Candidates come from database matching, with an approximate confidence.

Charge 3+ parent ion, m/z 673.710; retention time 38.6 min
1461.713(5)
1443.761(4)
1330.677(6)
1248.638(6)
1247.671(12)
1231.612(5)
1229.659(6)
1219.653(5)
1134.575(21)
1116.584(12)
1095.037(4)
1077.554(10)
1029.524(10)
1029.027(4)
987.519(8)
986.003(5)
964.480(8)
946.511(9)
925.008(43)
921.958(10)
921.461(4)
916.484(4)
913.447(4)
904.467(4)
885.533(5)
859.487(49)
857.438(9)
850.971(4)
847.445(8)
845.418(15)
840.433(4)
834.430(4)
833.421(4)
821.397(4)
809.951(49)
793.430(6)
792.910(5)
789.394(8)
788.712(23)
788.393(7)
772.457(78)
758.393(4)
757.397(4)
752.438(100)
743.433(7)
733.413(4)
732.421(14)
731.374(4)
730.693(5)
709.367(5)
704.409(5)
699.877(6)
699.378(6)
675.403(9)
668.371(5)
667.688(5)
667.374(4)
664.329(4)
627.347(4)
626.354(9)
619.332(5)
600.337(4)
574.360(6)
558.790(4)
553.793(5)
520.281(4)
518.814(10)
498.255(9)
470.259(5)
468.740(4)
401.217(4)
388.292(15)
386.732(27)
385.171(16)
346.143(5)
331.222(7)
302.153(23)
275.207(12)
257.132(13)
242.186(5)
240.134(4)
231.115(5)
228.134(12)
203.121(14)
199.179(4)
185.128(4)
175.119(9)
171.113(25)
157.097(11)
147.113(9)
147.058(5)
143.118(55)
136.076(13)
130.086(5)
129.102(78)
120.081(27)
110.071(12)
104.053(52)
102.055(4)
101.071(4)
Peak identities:
- 147.113: y1 +K
- 275.207: y2 +K
- 388.292: y3 +L
- 574.360: y5 +AD
- 675.403: y6 +T
- 772.457: y7 +P
- 386.732: y7++
- 885.533: y8 +I
- 752.438: y13++
- 809.951: y14++ +D
- 859.487: y15++ +V
- 925.008: y16++ +M
- 171.113: b2 +GL
- 302.153: b3 +M
- 401.217: b4 +V
- 840.433: b8
- 1134.575: b10 +FF
- 1247.671: b11 +I
- 129.102: y1-H2O
- 130.086: y1-NH3
- 743.433: y13-H2O++
- 850.971: y15-NH3++
- 916.484: y16-NH3++
- 558.790: b10-H2O++
- 1229.659: b11-H2O
- 143.118: a2
- 203.121: MV-CO internal
- 231.115: MV internal
- 242.186: LK internal
- 346.143: MVD internal
- 385.171: PTAD internal
- 498.255: PTADL internal
- 619.332: PARFF internal
- 626.354: PTADLK internal
- 732.421: PARFFI internal
- 104.053: immonium M
- 120.081: immonium F
Match: GLMVDPARFFIPTADLKK - very strong, 99%
Chemical formula: C94H151N23O24S
Cleavages seen: 12 of 17
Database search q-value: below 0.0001
From protein: beta-N-acetylhexosaminidase (Amuc_2019, B2UP58)
Measured neutral mass: 2018.108 Da
Residues whose order the peaks leave open: G1-L2, P6-R8, A14-D15

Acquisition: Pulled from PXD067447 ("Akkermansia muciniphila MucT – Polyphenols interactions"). Species of origin: Akkermansia muciniphila ATCC BAA-835. Recorded for this sample: strain: MucT (ATCC BAA-835); material: cells; medium: basal medium; treatment: vehicle control; time: 12 h. Digested with trypsin. The instrument was Orbitrap Exploris 480, and the fragmentation method was HCD.